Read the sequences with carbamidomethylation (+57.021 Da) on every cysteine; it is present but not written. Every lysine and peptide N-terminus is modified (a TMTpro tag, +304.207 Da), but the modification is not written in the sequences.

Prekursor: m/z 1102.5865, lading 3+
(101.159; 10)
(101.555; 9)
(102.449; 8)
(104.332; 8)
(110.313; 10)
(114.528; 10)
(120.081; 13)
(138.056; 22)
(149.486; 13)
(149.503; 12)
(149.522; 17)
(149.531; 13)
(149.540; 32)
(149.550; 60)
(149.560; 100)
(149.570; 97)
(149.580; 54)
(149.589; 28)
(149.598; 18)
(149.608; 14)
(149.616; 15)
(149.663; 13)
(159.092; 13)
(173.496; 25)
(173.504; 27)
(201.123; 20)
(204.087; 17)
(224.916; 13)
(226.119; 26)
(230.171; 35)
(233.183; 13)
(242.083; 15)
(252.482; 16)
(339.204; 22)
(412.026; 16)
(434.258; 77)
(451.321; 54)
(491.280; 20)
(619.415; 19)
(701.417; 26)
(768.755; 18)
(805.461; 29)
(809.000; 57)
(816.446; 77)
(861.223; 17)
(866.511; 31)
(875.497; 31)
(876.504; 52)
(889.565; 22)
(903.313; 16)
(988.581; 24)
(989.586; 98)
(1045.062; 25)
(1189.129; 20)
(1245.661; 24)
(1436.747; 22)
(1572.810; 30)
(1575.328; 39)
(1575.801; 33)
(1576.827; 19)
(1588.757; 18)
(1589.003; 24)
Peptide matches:
  EGPIDLGACN[Deamidated]QDDWITAVRPVIEK	unlikely, 25%
  EGPIDLGACNQ[Deamidated]DDWITAVRPVIEK	unlikely, 15%
  something else	possible, 60%
The peaks do not settle the modification site.
Precursor neutral mass: 3304.738 Da
Identified fragments (top candidate):
159.092 → immonium W
434.258 → b1
451.321 → y1
491.280 → b2
701.417 → b4
816.446 → b5
889.565 → y5
1045.062 → y15 2+
1245.661 → y19 2+
1436.747 → y23 2+

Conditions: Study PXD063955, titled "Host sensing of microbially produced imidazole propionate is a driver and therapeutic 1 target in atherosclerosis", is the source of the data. Organism(s): Mus musculus. Digestion enzyme: trypsin. Instrument: Orbitrap Fusion (fragmentation by HCD).